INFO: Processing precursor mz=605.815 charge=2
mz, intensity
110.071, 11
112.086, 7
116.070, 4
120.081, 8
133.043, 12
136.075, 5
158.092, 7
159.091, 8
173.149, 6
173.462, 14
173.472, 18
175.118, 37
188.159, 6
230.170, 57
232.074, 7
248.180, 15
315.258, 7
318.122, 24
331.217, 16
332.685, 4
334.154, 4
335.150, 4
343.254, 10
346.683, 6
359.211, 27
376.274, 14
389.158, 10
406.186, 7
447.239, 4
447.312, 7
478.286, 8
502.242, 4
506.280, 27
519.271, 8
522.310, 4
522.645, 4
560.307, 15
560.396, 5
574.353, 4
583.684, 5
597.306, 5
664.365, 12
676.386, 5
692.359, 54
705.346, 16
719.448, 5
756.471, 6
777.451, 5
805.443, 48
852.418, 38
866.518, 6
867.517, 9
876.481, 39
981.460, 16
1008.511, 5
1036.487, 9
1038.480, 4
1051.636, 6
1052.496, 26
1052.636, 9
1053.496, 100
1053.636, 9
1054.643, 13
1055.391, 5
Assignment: (tmt)-EFWLAC(cam)R
Posterior probability: 99%
PTMs: a TMT 6/10/11-plex tag on the N-terminus and carbamidomethylation on C6 | Bonds covered: 6 of 6 | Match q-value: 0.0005 | From protein: Importin N-terminal domain-containing protein (CTHT_0022490, G0S4E1) | Residues: 1004-1010 | Neutral mass: 1209.615 Da
Identified fragments: cleaved tag 230.170 | b3 692.359 | b4 805.443 | b5 876.481 | y6 852.418 | y1 175.118 | b1 359.211 | b2 506.280 | y2-NH3 318.122 | y5 705.346 | a1 331.217 | a3 664.365 | Imm-C(cam) 133.043 | y3-NH3 389.158 | Imm-W 159.091 | y4 519.271 | a2 478.286 | Imm-F 120.081 | y3 406.186 | Imm-R-NH3 112.086 | y1-NH3 158.092 | int(AC(cam)) 232.074 | a4 777.451 | precursor-NH3^2 597.306 | int(FW) 334.154 | int(FWL) 447.239 | y2 335.150 | y4-NH3 502.242

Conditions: Sample organism: Thermochaetoides thermophila. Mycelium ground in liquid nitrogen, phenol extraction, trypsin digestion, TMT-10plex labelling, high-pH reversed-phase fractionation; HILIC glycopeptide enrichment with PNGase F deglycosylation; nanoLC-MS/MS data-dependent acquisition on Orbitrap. Sample details: strain: CGMCC 3.17990; material: mycelium; medium: CCM medium; time: 3 days growth; temperature: 30, 50 and 55 °C mixed in one TMT set; fraction: 16. The protein sample was treated with trypsin for digestion. Acquisition details: instrument Q Exactive Plus, fragmentation HCD.